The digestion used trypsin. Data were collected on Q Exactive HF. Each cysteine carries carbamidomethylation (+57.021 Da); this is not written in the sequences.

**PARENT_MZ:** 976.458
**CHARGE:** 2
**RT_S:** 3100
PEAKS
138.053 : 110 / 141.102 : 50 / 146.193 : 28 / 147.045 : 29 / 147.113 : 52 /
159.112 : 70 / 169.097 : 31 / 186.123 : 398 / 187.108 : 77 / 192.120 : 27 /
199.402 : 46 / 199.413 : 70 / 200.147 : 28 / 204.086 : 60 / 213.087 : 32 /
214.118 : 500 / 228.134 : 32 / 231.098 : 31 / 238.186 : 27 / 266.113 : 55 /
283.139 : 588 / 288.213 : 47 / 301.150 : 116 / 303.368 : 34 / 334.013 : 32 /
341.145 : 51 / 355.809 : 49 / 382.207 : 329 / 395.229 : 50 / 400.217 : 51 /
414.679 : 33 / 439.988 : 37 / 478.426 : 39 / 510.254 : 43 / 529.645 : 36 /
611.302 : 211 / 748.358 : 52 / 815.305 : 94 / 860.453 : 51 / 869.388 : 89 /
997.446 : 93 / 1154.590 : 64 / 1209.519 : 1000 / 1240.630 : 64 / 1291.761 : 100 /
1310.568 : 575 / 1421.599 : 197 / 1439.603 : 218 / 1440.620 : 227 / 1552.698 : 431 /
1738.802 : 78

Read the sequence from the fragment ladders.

The precursor, m/z 976.458 with charge state 2+, has neutral mass 1950.901 Da.

y ladder (C-terminus first), start = water + proton (19.018):
y1 147.113: +128.095 = K
y3 395.229: +248.116 = a gap that fits F + T (order open)
y4 510.254: +115.025 = D
y5 611.302: +101.048 = T
y7 869.388: +258.086 = a mass that would fit E + E
y8 997.446: +128.058 = Q
y10 1209.519: +212.073 = a gap that fits D + P (order open)
y11 1310.568: +101.049 = T
y12 1439.603: +129.035 = E
y13 1552.698: +113.095 = L/I
y15 1738.802: +186.104 = a gap that fits S + V (order open)
What is left from the last y ion to MH+: 213.11 = a gap that fits G + R, or N + V (order open)

Series: b; read from: N-terminus; start: a proton (1.007):
b2 214.118: +213.111 = a gap that fits G + R, or N + V (order open)
b3 301.150: +87.032 = S
b4 400.217: +99.067 = V

Partial sequence: <gap 213.111>SVLET<gap 212.073>Q<gap 258.086>TD<gap 248.116>K. Leu and Ile weigh the same, so both are written L.

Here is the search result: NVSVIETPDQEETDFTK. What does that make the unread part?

The gap of 213.111 is NV, calculated 213.111.
The gap of 212.073 is PD, calculated 212.080.
The gap of 258.086 is EE, calculated 258.085.
The gap of 248.116 is FT, calculated 248.116.
Total: 1950.906 Da calculated, 1950.901 Da from the precursor.

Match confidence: almost certain
Peak annotations: {"147.113": "y1", "159.112": "int. VS-CO", "169.097": "int. VS-H2O", "186.123": "a2", "187.108": "int. VS", "213.087": "int. PD", "214.118": "b2", "231.098": "int. ET", "283.139": "b3-H2O", "301.150": "b3", "341.145": "int. PDQ", "382.207": "b4-H2O", "395.229": "y3", "400.217": "b4", "510.254": "y4", "611.302": "y5", "869.388": "y7", "997.446": "y8", "1209.519": "y10", "1310.568": "y11", "1421.599": "y12-H2O", "1439.603": "y12", "1552.698": "y13", "1738.802": "y15"}